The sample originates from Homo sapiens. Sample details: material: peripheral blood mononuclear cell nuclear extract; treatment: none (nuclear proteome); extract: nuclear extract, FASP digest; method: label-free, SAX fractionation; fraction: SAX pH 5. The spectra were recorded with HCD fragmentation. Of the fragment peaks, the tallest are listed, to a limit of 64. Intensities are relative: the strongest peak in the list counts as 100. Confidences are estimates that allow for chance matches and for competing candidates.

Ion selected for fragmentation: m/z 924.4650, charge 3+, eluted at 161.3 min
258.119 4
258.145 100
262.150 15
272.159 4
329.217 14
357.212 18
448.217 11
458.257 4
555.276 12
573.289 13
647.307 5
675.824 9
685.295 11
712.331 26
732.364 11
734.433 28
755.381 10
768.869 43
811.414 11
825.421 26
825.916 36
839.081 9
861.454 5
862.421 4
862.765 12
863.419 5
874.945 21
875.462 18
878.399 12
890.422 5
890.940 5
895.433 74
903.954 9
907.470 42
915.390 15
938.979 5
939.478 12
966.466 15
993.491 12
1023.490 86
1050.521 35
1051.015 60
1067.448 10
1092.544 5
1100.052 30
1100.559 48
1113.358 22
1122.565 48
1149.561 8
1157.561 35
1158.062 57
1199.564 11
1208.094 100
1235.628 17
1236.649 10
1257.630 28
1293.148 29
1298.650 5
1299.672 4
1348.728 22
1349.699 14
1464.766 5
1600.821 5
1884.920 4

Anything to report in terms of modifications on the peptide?
No, none to report.

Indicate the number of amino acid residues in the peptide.
26 residues in total.

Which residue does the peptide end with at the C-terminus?
R, arginine.

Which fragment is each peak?
262.150 = y2+, 685.295 = y5+, 895.433 = y7+, 448.217 = y7++, 966.466 = y8+, 1023.490 = y9+, 1122.565 = y10+, 1235.628 = y11+, 1348.728 = y12+, 1600.821 = y14+, 907.470 = y16++, 993.491 = y18++, 1050.521 = y19++, 1100.052 = y20++, 1157.561 = y21++, 1208.094 = y22++, 1257.630 = y23++, 1293.148 = y24++, 258.145 = b3+, 357.212 = b4+, 458.257 = b5+, 573.289 = b6+, 712.331 = b14++, 768.869 = b15++, 825.421 = b16++, 874.945 = b17++, 938.979 = b19++, 878.399 = y7-NH3+, 1199.564 = y22-NH3++, 555.276 = b6-H2O+, 329.217 = a4+, 272.159 = int AVT, 825.916 = b16++ 13C, 1051.015 = y19++ 13C, 1100.559 = y20++ 13C, 1158.062 = y21++ 13C

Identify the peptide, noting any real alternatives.
SVAVTDVNGDGRHDLLVGAPLYMESR - secure

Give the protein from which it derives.
Integrin alpha-IIb (ITGA2B, P08514), residues 323 to 348.

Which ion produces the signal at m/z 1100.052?
mz=1100.052; ion=y20++; description=the last 20 residues (VNGDGRHDLLVGAPLYMESR), charge 2+

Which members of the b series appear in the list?
b3, b4, b5, b6, b14, b15, b16, b17 and b19.